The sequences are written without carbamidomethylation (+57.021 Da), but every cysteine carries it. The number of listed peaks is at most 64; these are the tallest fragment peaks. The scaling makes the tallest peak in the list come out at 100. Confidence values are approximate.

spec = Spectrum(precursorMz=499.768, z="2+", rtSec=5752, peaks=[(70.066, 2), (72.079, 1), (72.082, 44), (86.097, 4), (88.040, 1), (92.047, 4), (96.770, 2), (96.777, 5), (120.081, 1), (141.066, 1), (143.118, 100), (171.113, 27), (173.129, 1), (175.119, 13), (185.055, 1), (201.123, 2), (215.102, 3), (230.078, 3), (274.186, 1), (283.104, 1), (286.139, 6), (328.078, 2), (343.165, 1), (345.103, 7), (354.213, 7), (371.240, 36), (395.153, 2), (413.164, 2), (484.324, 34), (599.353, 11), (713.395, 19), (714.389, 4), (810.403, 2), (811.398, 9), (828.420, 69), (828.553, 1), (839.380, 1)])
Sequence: AVDNDLPVR (high, 99%)
Chemical formula: C42H71N13O15 | Calculated monoisotopic mass: 997.5193 Da | Explained intensity: 93% | Cleavages seen: 7 of 8 | Observed mass: 997.521 Da | Peptide ends: one end was not made by the enzyme | Stretches of unproven order: A1-V2
Annotated peaks: 70.066: immonium P, 72.082: immonium V, 86.097: immonium L/I, 88.040: immonium D, 143.118: a2+, 171.113: b2+, 175.119: y1+, 215.102: VD internal, 230.078: DN internal, 274.186: y2+, 286.139: b3+, 345.103: DND internal, 354.213: y3-NH3+, 371.240: y3+, 484.324: y4+, 599.353: y5+, 713.395: y6+, 810.403: y7-H2O+, 811.398: y7-NH3+, 828.420: y7+

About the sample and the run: The proteins underwent trypsin digestion. Measured on Q Exactive (HCD).